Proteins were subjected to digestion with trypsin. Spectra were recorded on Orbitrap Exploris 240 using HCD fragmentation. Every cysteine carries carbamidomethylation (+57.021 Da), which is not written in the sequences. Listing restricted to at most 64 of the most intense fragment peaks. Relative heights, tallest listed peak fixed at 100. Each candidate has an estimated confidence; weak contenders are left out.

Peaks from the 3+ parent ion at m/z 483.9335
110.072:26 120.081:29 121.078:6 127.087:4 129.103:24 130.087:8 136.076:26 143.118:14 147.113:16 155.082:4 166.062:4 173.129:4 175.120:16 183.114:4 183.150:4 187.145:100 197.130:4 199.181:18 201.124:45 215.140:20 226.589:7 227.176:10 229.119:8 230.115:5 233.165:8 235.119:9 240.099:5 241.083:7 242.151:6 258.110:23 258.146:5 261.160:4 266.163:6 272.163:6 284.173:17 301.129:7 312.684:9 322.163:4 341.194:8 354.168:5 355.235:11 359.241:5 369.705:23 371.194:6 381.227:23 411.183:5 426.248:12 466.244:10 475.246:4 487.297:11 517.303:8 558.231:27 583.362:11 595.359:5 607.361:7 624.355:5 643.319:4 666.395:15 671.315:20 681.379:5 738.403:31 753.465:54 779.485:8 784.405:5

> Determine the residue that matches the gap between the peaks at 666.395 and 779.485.
With a residue mass of 113.084, leucine or isoleucine (L/I) matches the gap of 113.090.

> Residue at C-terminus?
Lysine [K].

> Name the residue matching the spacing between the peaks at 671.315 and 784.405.
gap=113.090; residue=leucine or isoleucine (L/I); residue mass=113.084

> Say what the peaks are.
y1 +K (147.113), y2 +H (284.173), y3 +P (381.227), y5 +TL (595.359), y6 +A (666.395), y7 +I (779.485), b2 +HY (301.129), b4 +QE (558.231), b5 +I (671.315), b6 +I (784.405), y1-H2O (129.103), y1-NH3 (130.087), y2-H2O (266.163), b3-H2O (411.183), a5 (643.319), int(QEI) (371.194), imm(H) (110.072), imm(Y) (136.076)

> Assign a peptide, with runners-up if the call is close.
HYQEIIATLPHK (0.99)

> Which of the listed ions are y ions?
y1, y2, y3, y5, y6 and y7.

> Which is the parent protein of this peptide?
Cytosolic sulfotransferase 17 (SOT17, Q9FZ80), residues 32 to 43; it is shared, with other genes numbering 1.

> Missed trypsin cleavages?
No site was missed.

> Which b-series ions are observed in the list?
b2, b4, b5 and b6.